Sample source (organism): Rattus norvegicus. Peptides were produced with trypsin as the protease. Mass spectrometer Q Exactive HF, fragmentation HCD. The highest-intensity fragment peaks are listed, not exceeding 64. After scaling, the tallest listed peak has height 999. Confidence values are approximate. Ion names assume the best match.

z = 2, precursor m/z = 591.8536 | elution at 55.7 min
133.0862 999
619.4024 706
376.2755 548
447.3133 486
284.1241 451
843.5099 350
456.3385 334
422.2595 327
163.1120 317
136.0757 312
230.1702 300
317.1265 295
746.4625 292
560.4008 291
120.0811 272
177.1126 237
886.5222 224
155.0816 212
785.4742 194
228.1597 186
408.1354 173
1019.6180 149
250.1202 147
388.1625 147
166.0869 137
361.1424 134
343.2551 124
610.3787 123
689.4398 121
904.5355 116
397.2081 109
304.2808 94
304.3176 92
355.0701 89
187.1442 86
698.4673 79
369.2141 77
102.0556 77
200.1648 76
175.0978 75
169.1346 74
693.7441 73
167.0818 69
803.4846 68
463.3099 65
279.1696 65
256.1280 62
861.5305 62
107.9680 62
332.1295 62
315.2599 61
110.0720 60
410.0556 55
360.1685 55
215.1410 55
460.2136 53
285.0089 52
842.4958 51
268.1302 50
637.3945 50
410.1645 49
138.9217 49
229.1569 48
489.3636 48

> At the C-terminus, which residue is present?
Phenylalanine (F)

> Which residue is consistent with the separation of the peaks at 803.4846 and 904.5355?
The gap amounts to 101.0509; the matching residue is threonine (T) at residue mass 101.0477.

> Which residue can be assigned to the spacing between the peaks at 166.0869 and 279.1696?
Measured gap 113.0827 versus residue mass 113.0841: a match to leucine or isoleucine (L/I).

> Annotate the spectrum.
  619.4024 b3
  456.3385 b2
  136.0757 immonium Y
  230.1702 whole tag
  120.0811 immonium F
  886.5222 b6-H2O
  785.4742 b5-H2O
  166.0869 y1
  343.2551 b1
  904.5355 b6
  803.4846 b5
  279.1696 y2
  315.2599 a1

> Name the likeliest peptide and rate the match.
(tmt)-ILYPSTLF
P(correct): 99%